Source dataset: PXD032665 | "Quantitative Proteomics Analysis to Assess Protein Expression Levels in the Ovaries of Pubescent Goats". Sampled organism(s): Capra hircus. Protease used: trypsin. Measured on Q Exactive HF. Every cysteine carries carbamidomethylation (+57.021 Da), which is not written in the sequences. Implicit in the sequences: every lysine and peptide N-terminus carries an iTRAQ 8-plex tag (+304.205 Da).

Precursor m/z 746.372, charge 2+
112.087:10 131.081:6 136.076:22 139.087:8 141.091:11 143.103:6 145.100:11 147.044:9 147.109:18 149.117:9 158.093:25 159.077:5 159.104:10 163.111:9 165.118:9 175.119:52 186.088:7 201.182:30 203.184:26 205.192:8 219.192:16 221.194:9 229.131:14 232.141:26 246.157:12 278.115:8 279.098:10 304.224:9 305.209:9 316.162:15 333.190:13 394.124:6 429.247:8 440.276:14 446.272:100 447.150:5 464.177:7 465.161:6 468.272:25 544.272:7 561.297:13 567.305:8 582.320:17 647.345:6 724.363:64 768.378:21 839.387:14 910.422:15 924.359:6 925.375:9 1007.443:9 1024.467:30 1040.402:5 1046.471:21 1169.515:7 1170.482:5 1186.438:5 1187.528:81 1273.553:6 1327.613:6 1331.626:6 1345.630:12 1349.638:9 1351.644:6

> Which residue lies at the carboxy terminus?
Arginine, symbol R.

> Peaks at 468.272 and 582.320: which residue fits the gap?
It works out to 114.048, which fits asparagine (N) (residue mass 114.043).

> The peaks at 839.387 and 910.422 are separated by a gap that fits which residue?
The difference is 71.035, which corresponds to alanine (A), residue mass 71.037.

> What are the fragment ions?
- 175.119: y1 +R
- 246.157: y2 +A
- 333.190: y3 +S
- 446.272: y4 +L
- 561.297: y5 +D
- 724.363: y6 +Y
- 839.387: y7 +D
- 910.422: y8 +A
- 1024.467: y9 +N
- 468.272: b1 +Y
- 582.320: b2 +N
- 768.378: b4 +AD
- 1046.471: b6 +YD
- 158.093: y1-NH3
- 229.131: y2-NH3
- 316.162: y3-NH3
- 429.247: y4-NH3
- 544.272: y5-NH3
- 1007.443: y9-NH3
- 440.276: a1
- 131.081: internal-SA-CO
- 159.077: internal-SA
- 186.088: internal-NA
- 279.098: internal-DY
- 394.124: internal-DYD
- 464.177: internal-NADY
- 465.161: internal-ADYD
- 112.087: R-NH3 immonium
- 136.076: Y immonium

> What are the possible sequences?
1) YNADYDLSAR, 99%

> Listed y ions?
y1, y2, y3, y4, y5, y6, y7, y8 and y9.

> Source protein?
Metaxin-1 (MTX1, A0A8C2N5D0), residues 289 to 298.

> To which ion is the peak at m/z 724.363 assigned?
For m/z 724.363, the assignment is y6: the last 6 residues (YDLSAR), charge 1+.